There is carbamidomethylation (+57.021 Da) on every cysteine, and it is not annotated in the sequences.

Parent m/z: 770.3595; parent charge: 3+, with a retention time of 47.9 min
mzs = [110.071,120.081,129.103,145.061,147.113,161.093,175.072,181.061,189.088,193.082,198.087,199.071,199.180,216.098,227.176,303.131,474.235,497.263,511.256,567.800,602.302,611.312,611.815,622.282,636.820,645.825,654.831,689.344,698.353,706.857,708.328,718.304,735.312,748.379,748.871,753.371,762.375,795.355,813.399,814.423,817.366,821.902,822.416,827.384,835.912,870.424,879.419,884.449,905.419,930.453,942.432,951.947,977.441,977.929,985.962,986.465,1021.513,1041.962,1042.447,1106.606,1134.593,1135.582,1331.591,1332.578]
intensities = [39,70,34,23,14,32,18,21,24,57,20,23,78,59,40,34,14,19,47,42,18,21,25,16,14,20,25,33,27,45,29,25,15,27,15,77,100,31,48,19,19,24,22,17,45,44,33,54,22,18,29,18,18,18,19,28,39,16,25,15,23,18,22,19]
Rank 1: RLLEGEDAHLSSSQFSSGSQSS
ID confidence: 0.99
Alternative assignments: none close
Modified residues: none
Calculated monoisotopic mass: 2308.0567 Da
Backbone bonds with an ion: 11 of 21
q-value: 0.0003
Taxon: Homo sapiens
Measured neutral mass: 2308.057 Da
Assignments:
762.375	b14++
199.180	LL-CO internal
753.371	b14-H2O++
120.081	immonium F
216.098	SQ internal
193.082	y2+
884.449	b8+
813.399	b7+
511.256	b9++
835.912	b15++
870.424	b16-H2O++
567.800	b10++
227.176	LL internal
1021.513	b9+
110.071	immonium H
303.131	y3-H2O+
689.344	b13-H2O++
879.419	b16++
986.465	b19-NH3++
698.353	b13++
611.815	b11++ 13C
654.831	b12++
145.061	SG internal
1134.593	b10+
611.312	b11++
645.825	b12-H2O++
198.087	SQ-H2O internal
985.962	b19-H2O++
602.302	b11-H2O++
175.072	y2-H2O+

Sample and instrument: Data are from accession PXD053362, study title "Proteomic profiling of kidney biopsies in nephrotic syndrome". The biological source of the sample is Homo sapiens. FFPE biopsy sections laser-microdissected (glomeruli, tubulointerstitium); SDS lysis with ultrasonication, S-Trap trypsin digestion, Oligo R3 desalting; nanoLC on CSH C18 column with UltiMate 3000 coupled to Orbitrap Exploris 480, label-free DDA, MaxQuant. Experimental condition: material: laser-microdissected kidney biopsy tissue (FFPE); clinical group: idiopathic nephrotic syndrome. Digested with trypsin. Instrument = Orbitrap Exploris 480; fragmentation = HCD.